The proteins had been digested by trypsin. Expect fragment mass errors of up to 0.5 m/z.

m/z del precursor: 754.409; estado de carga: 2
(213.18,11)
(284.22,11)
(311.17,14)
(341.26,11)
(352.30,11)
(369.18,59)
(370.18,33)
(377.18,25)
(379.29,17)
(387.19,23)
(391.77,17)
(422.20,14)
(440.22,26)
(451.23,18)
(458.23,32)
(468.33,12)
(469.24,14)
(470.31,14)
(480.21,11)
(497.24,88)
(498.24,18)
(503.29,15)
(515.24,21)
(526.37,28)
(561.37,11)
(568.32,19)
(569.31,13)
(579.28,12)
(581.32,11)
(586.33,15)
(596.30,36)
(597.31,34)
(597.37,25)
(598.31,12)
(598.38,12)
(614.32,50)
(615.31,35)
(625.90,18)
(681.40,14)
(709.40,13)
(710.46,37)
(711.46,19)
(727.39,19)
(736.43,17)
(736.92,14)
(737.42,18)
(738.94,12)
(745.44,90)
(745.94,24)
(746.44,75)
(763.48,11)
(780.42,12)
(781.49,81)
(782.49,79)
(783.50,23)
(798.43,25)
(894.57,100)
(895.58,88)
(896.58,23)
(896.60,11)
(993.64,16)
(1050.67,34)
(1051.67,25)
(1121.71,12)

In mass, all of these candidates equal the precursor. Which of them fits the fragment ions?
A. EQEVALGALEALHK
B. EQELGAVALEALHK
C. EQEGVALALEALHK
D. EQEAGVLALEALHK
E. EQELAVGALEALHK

The answer is EQEAGVLALEALHK, option D. Matching b and y ions: 12 for A, 12 for B, 14 for C, 19 for D and 13 for E.

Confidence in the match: 99%
Fragment annotation: y8 at 894.57, parent-H2O++ at 745.44, b5-H2O at 497.24, y7 at 781.49, b3-H2O at 369.18, b6 at 614.32, y6 at 710.46, b6-H2O at 596.30, y10 at 1050.67, b4 at 458.23, b4-H2O at 440.22, b8 at 798.43, y10 isotope at 1051.67, b3 at 387.19, b5 at 515.24, y6 isotope at 711.46, b7 at 727.39, y12++ at 625.90, y3-H2O at 379.29, y9 at 993.64, a6 at 586.33, b7-H2O at 709.40, y11 at 1121.71, y4 at 468.33, b8-H2O at 780.42, y7-H2O at 763.48, y2 at 284.22, y11++ at 561.37